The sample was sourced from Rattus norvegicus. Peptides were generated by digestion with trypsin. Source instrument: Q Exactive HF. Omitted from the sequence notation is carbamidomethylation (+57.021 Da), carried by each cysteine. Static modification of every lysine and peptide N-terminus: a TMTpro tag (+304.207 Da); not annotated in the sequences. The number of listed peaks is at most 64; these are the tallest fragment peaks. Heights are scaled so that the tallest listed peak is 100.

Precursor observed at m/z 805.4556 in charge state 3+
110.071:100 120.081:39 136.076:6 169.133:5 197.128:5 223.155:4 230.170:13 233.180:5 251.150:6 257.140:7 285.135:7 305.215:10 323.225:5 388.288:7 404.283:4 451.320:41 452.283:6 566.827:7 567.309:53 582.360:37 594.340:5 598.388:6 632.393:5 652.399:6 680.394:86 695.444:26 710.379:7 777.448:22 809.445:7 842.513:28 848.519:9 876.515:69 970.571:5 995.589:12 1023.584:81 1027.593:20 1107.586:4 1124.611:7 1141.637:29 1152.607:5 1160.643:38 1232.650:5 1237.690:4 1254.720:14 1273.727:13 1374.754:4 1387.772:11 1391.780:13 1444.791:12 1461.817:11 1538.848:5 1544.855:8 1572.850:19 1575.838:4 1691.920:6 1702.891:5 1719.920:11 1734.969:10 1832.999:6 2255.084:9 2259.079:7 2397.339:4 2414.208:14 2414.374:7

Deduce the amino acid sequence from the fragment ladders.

A neutral mass of 2413.345 Da follows from the precursor at m/z 805.4556 with charge 3+.

y ions, from the C-terminus, starting at water plus a proton (19.018):
y1 451.320: +432.302 = K(+304.21)
y2 582.360: +131.040 = M
y3 695.444: +113.084 = L/I
y4 842.513: +147.069 = F
y5 970.571: +128.058 = Q
y6 1027.593: +57.022 = G
y7 1141.637: +114.044 = N
y8 1254.720: +113.083 = L/I
y9 1391.780: +137.060 = H
y10 1538.848: +147.068 = F
y12 1734.969: +196.121 = a gap that could be P + V
From the last y ion to the whole peptide (MH+): 679.38 = a gap that this step does not resolve

b ions: N-terminus first, starting mass one proton (1.007):
b1 452.283: +451.276 = F with the terminal +304.21
b2 567.309: +115.026 = D
b3 680.394: +113.085 = L/I
b4 777.448: +97.054 = P
b5 876.515: +99.067 = V
b6 1023.584: +147.069 = F
b7 1160.643: +137.059 = H
b8 1273.727: +113.084 = L/I
b9 1387.772: +114.045 = N
b10 1444.791: +57.019 = G
b11 1572.850: +128.059 = Q
b12 1719.920: +147.070 = F
b13 1832.999: +113.079 = L/I
Step from the final b ion to the whole peptide (MH+ - H2O): 563.34 = a gap that could be K(+304.21) + M

This spectrum was matched to FDIPVFHLNGQFLMK, which has a computed mass of 2413.348 Da. Telling L from I takes more than these masses.

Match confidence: 0.99
Identified fragments: 451.320 (y1); 582.360 (y2); 695.444 (y3); 842.513 (y4); 970.571 (y5); 1027.593 (y6); 1141.637 (y7); 1254.720 (y8); 1391.780 (y9); 1538.848 (y10); 1734.969 (y12); 452.283 (b1); 567.309 (b2); 680.394 (b3); 777.448 (b4); 876.515 (b5); 1023.584 (b6); 1160.643 (b7); 1273.727 (b8); 1387.772 (b9); 1444.791 (b10); 1572.850 (b11); 1719.920 (b12); 1832.999 (b13); 1124.611 (y7-NH3); 1237.690 (y8-NH3); 1374.754 (y9-NH3); 1702.891 (b12-NH3); 652.399 (a3); 848.519 (a5); 995.589 (a6); 1544.855 (a11); 1691.920 (a12); 169.133 (int(PV-CO)); 197.128 (int(PV)); 223.155 (int(HL-CO)); 251.150 (int(HL)); 257.140 (int(FH-CO)); 285.135 (int(FH)); 594.340 (int(PVFHL)); 110.071 (H immonium); 120.081 (F immonium); 305.215 (whole tag)